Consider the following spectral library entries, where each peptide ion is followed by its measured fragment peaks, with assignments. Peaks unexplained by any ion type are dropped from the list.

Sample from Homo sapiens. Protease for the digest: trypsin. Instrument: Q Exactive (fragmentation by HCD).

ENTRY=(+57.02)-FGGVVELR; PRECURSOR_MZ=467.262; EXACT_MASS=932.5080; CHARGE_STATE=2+
#m/z;intensidade;atribuição
120.081;33;Imm-F
158.092;4;y1-17
175.119;13;y1
177.102;100;a1
229.117;2;internal VE
234.124;5;a2
262.118;11;b2
271.177;3;y2-17
288.203;18;y2
319.140;5;b3
417.246;6;y3
516.314;18;y4
615.383;3;y5
672.404;22;y6
729.425;35;y7
$$$$
P(correct): 0.85